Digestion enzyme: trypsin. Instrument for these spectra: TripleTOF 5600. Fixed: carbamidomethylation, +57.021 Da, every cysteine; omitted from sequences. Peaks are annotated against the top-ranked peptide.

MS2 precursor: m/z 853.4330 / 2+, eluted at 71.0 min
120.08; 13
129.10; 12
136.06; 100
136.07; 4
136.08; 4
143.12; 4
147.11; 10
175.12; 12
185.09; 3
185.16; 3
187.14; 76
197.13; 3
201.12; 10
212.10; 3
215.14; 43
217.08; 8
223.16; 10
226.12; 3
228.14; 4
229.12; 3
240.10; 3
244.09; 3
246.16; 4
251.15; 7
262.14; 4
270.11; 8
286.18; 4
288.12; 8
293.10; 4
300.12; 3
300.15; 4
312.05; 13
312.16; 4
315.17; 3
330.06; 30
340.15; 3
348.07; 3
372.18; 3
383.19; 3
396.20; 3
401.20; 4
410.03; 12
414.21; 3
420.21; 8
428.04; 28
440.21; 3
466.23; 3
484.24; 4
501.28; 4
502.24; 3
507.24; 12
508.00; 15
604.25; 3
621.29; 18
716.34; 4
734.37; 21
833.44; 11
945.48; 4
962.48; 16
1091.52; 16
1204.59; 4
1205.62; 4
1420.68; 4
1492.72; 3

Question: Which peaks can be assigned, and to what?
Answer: 129.10 y1-H2O; 147.11 y1; 187.14 a2; 197.13 b2-H2O; 201.12 int EV-CO; 215.14 b2; 217.08 int DT; 228.14 int LN; 229.12 int EV; 262.14 y2; 270.11 int ADT-H2O; 286.18 b3; 288.12 int ADT; 300.15 int LAD; 315.17 y3-H2O; 372.18 int LEE; 383.19 b4-H2O; 401.20 b4; 420.21 y4; 484.24 b5-H2O; 502.24 b5; 507.24 y5; 604.25 y6-NH3; 621.29 y6; 734.37 y7; 833.44 y8; 962.48 y9; 1091.52 y10; 1204.59 y11; 1420.68 y13

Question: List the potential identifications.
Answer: TLADTLEEVLNSSADK
Certainty: firm, 99%

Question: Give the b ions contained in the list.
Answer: b2, b3, b4 and b5.